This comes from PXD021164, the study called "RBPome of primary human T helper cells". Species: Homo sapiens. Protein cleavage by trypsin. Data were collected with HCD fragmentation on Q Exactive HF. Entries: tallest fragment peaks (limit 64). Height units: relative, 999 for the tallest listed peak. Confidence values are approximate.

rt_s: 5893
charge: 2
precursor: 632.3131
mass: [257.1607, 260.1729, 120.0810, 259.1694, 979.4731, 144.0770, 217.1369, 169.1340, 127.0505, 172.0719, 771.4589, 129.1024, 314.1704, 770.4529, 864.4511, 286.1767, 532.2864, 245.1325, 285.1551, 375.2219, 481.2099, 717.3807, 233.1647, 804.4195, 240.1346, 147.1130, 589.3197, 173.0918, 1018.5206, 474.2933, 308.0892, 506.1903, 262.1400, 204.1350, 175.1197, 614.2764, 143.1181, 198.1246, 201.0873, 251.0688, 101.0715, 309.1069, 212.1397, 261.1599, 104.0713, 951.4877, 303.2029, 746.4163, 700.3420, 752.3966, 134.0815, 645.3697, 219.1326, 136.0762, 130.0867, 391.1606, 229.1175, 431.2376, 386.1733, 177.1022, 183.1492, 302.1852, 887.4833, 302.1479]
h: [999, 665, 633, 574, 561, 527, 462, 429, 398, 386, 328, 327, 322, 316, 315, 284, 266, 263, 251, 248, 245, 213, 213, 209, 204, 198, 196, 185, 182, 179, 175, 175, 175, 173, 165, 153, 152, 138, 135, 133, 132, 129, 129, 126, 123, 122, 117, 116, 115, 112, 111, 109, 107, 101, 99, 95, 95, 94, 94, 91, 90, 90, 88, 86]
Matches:
1) [+57.0215]-NLDFQDVLDK, probability 90%
Modified residues: carbamidomethylation on the N-terminus
Formula: C55H86N14O20
Calculated monoisotopic mass: 1262.6143 Da
Mass error: -2.1 ppm
Explained intensity: 39%
Observed mass: 1262.612 Da
Residues the ladder does not order: none
Peak annotations: y1 = 147.11, y2 = 262.14, y3 = 375.22, y4 = 474.29, y5 = 589.32, y6 = 717.38, y7 = 864.45, y8 = 979.47, b1 = 172.07, b2 = 285.16, y1-H2O = 129.10, y1-NH3 = 130.09, a1 = 144.08, a2 = 257.16, DFQ internal = 391.16, DFQD internal = 506.19, imm Q = 101.07, imm F = 120.08